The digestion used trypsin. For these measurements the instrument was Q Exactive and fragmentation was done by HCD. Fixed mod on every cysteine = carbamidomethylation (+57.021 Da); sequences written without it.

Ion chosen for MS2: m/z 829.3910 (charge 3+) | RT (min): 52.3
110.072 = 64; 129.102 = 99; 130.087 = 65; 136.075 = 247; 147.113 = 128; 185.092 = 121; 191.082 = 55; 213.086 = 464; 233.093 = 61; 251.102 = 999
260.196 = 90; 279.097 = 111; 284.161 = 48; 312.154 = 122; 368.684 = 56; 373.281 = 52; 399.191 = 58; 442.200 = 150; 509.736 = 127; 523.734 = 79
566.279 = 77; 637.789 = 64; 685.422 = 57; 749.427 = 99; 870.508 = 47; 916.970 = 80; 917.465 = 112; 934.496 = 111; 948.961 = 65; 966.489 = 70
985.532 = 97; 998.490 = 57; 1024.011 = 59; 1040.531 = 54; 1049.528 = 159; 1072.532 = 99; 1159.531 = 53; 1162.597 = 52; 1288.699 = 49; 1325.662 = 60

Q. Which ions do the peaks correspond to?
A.
y_1+	147.113
y_2+	260.196
y_3+	373.281
y_6+	749.427
y_8+	934.496
y_9+	1049.528
y_10+	1162.597
y_11+	1325.662
y_16++	948.961
y_17++	998.490
b_2+	279.097
y_1-H2O+	129.102
y_1-NH3+	130.087
y_6-CH4SO+	685.422
y_8-CH4SO+	870.508
y_8-NH3+	917.465
y_9-CH4SO+	985.532
y_17-CH4SO++	966.489
a_2+	251.102
int. PD-CO	185.092
int. PD	213.086
int. PDV	312.154
imm H	110.072
imm Y	136.075

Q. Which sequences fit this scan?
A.
  DYPDVSLSHM(ox)YIDNATM(ox)QLIK (99%)

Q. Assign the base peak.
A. m/z: 251.102 | Ion: a_2+ | Description: the first 2 residues (DY), charge 1+, minus CO

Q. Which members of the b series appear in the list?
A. b2.

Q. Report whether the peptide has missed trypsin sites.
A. No missed sites.

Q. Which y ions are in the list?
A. y1, y2, y3, y6, y8, y9, y10, y11, y16 and y17.